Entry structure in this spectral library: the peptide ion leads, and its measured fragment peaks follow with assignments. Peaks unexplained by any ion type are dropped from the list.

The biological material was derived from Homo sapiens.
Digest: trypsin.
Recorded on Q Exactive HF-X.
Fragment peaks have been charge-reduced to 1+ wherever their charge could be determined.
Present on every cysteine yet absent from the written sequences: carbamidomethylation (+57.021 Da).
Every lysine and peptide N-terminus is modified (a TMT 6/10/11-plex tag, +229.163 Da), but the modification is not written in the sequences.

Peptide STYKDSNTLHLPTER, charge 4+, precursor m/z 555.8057
110.072 : 100% (immonium H)
136.076 : 8% (immonium Y)
158.093 : 6% (y1-NH3)
175.119 : 40% (y1)
223.156 : 11% (int LH-CO)
230.171 : 67% (whole tag)
251.151 : 12% (int LH)
485.236 : 12% (y4-NH3)
502.263 : 80% (y4)
615.347 : 20% (y5)
752.407 : 20% (y6)
938.573 : 13% (b4)
1053.600 : 43% (b5)
1140.633 : 20% (b6)
1226.681 : 15% (a7)
1254.676 : 62% (b7)
1327.729 : 43% (a8)
1337.713 : 30% (b8-H2O)
1355.724 : 57% (b8)
1440.813 : 20% (a9)
1468.810 : 24% (b9)
Assignment confidence: 99%